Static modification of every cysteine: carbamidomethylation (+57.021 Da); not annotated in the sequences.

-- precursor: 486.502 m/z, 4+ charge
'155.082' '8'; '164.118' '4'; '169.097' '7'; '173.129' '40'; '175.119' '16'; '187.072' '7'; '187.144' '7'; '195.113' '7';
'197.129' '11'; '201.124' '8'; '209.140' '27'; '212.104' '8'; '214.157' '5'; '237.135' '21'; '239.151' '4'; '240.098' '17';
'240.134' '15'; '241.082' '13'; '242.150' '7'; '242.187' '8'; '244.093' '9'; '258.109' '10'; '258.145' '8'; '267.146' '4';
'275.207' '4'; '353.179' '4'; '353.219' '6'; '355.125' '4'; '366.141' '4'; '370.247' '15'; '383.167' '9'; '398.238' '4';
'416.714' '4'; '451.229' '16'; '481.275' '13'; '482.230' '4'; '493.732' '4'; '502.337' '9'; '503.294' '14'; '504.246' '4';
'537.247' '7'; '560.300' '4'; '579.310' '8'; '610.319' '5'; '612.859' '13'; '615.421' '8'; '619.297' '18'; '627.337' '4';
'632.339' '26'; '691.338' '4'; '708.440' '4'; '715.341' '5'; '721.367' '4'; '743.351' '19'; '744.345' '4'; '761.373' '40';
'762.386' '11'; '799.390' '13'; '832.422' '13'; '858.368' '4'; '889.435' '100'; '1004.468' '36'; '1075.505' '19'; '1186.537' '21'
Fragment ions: {"int. AD": 187.072, "int. QL-CO": 214.157, "int. QE-H2O": 240.098, "int. QL": 242.150, "b(2)": 242.187, "int. ADG": 244.093, "int. QE": 258.109, "y(2)-H2O": 258.145, "b(3)-NH3": 353.219, "b(3)": 370.247, "y(7) 2+": 416.714, "y(9)-H2O 2+": 493.732, "y(4)": 503.294, "y(5)": 632.339, "y(6)": 761.373, "y(7)": 832.422, "y(8)": 889.435, "y(9)": 1004.468, "y(10)": 1075.505, "y(11)-NH3": 1186.537}
Ranked matches:
1) IKQLQEQADGAEERAEK [99%]
Chemical formula: C80H135N25O31 | Theoretical neutral mass: 1941.9756 Da | Share of listed intensity explained: 47% | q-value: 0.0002 | Neutral mass: 1941.979 Da

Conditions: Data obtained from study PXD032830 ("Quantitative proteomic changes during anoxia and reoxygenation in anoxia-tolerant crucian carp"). The study asks how the proteome of the anoxia-tolerant crucian carp responds to anoxia and reoxygenation. Brain, heart and liver from fish kept in normoxia, five days of anoxia, or five days of anoxia plus one day of reoxygenation (six fish per group) were analysed by label-free proteomics. Sample conditions: organism: Carassius carassius. The proteins were cleaved with trypsin. Spectrometer: Q Exactive.